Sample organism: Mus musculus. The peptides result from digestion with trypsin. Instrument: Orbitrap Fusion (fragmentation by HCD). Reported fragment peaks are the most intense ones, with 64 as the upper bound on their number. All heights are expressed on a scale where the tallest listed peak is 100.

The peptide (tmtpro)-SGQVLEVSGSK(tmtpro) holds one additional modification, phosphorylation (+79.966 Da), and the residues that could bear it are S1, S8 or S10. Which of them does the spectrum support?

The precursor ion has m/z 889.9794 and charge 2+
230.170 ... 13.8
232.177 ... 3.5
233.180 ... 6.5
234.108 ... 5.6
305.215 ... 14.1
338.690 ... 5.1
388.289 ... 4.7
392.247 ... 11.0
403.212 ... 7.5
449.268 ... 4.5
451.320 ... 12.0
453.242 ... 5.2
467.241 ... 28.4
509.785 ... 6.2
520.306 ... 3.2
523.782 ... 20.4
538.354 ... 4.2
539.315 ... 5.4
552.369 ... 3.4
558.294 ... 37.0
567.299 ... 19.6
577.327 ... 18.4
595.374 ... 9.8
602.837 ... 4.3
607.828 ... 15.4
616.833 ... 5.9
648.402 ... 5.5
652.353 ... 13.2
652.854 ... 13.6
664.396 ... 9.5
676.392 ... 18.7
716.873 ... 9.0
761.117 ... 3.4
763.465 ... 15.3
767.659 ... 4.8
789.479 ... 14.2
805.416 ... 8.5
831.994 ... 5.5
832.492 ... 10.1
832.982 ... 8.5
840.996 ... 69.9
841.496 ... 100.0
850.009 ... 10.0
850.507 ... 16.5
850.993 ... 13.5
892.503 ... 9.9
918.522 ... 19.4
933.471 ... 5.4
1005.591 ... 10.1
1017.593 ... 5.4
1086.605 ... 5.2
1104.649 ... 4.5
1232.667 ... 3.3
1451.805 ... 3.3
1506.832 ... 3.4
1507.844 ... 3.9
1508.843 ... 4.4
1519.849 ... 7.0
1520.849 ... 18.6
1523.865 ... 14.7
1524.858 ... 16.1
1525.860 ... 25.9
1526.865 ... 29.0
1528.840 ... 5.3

y2+ at 538.354 and y3+ at 595.374 can be explained by S8 but not by S10. The signal assigned to b3+ at 577.327, b4+ at 676.392 and b6+ at 918.522 is compatible with S8 and not with S1. Modified at S8: (tmtpro)-SGQVLEVS(ph)GSK(tmtpro).

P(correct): 0.99
Labelled peaks:
- 305.215: whole tag
- 392.247: b1+
- 449.268: b2+
- 451.320: y1+
- 538.354: y2+
- 577.327: b3+
- 595.374: y3+
- 648.402: a4+
- 664.396: y4-H3PO4+
- 676.392: b4+
- 763.465: y5-H3PO4+
- 789.479: b5+
- 840.996: parent-H3PO4++
- 841.496: parent-H3PO4++ isotope
- 892.503: y6-H3PO4+
- 918.522: b6+
- 1005.591: y7-H3PO4+
- 1017.593: b7+
- 1086.605: b8-H3PO4+
- 1104.649: y8-H3PO4+